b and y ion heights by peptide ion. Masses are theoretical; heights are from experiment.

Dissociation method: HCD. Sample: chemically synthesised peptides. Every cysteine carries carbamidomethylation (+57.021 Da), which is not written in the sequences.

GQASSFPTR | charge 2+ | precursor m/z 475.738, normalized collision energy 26
175.119 20 y1
186.087 539 b2
257.124 160 b3
276.167 10 y2
344.156 20 b4
373.219 240 y3
520.288 140 y4
607.320 250 y5
694.352 549 y6
765.389 999 y7

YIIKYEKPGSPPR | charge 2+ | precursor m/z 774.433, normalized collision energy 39
175.119 80 y1
272.172 30 y2
277.155 619 b2
305.669 10 y6++
369.224 240 y3
369.716 20 y7++
390.239 30 b3
456.257 50 y4
513.278 60 y5
515.769 20 y9++
518.334 20 b4
579.817 100 y10++
610.331 999 y6
636.359 50 y11++
681.397 60 b5
738.426 430 y7
810.440 20 b6
867.468 350 y8
1030.532 669 y9
1158.627 320 y10
1271.711 180 y11

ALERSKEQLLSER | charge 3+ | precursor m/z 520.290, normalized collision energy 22
175.119 340 y1
185.128 200 b2
304.162 50 y2
343.203 80 b6++
373.214 90 y6++
391.194 529 y3
407.725 250 b7++
437.735 130 y7++
470.272 80 b4
471.754 290 b8++
501.783 40 y8++
504.278 999 y4
528.296 969 b9++
545.299 50 y9++
557.304 40 b5
584.838 420 b10++
617.362 669 y5
685.399 260 b6
687.870 490 y11++
692.875 250 b12++
744.412 60 y12++
745.420 170 y6
814.442 110 b7
874.463 40 y7

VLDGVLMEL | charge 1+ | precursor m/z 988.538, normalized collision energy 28
213.160 140 b2
261.145 140 y2
328.187 140 b3
385.208 999 b4
392.185 130 y3
484.277 939 b5
505.269 150 y4
597.361 500 b6
728.401 240 b7
857.444 180 b8

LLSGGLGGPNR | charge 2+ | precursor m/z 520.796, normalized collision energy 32
175.119 100 y1
227.175 210 b2
314.207 30 b3
386.215 30 y3
407.712 20 y9++
428.250 30 b5
443.236 60 y4
464.254 40 y10++
500.258 260 y5
613.342 50 y6
670.363 80 y7
727.385 180 y8
814.417 999 y9
927.501 70 y10

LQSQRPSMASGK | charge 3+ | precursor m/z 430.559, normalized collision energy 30
147.113 170 y1
204.134 170 y2
242.150 100 b2
291.166 150 y3
339.168 20 y7++
362.203 70 y4
417.219 30 y8++
481.248 60 y9++
493.244 30 y5
500.256 30 b9++
524.764 999 y10++
572.282 30 b11++
580.276 500 y6
588.793 390 y11++
677.329 100 y7
833.430 20 y8

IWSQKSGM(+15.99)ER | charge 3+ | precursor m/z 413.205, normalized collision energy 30
175.119 110 y1
300.171 130 b2
304.162 30 y2
362.176 270 y6++
387.203 10 b3
394.208 30 b7++
426.206 70 y7++
451.197 30 y3
469.722 939 y8++
508.218 270 y4
532.247 120 b9++
562.761 609 y9++
595.250 999 y5
723.345 599 y6
787.410 90 b7
851.404 110 y7
938.436 90 y8

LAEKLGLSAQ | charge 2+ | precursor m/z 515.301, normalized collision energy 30
147.076 999 y1
185.128 310 b2
218.114 280 y2
305.146 80 y3
314.171 50 b3
406.747 30 b8++
418.230 20 y4
442.266 100 b4
458.759 10 y9++
475.251 30 y5
555.350 70 b5
588.335 50 y6
612.372 80 b6
716.430 110 y7
725.456 110 b7
812.488 130 b8
845.473 360 y8
883.525 180 b9
916.510 230 y9

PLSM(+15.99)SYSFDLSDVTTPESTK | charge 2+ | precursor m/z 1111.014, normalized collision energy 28
147.113 26 y1
211.144 26 b2
298.176 128 b3
335.193 128 y3
445.212 128 b4
532.244 77 b5
561.288 999 y5
662.336 256 y6
695.307 128 b6
763.383 282 y7
862.452 128 y8
977.479 154 y9
1005.946 51 y18++
1044.434 154 b9
1064.511 282 y10
1177.595 205 y11
1292.622 205 y12
1359.577 51 b12
1439.690 128 y13
1526.722 179 y14

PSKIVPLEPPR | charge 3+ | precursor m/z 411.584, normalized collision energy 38
157.097 50 b3++
175.119 400 y1
185.092 60 b2
185.116 60 y3++
272.172 210 y2
311.700 30 b6++
313.187 140 b3
354.706 20 y6++
369.224 999 y3
426.271 140 b4
498.267 200 y4
525.340 70 b5
611.351 160 y5
622.392 20 b6
708.404 160 y6
807.472 20 y7

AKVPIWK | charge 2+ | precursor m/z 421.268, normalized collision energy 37
147.113 200 y1
200.139 450 b2
272.168 70 y4++
299.208 230 b3
333.192 999 y2
446.276 100 y3
543.329 460 y4
642.397 150 y5

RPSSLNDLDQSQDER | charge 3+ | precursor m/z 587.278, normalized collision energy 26
175.119 70 y1
254.161 60 b2
304.162 200 y2
317.643 30 y5++
328.180 50 b6++
341.193 30 b3
381.672 60 y6++
385.693 460 b7++
419.188 120 y3
428.225 90 b4
439.186 40 y7++
442.235 130 b8++
495.728 40 y8++
499.749 210 b9++
541.309 180 b5
547.247 190 y4
563.778 60 b10++
607.294 70 b11++
634.279 609 y5
655.352 160 b6
762.338 310 y6
770.379 999 b7
877.365 689 y7
883.463 220 b8
990.449 30 y8
998.490 200 b9
1105.476 10 y9
1126.549 40 b10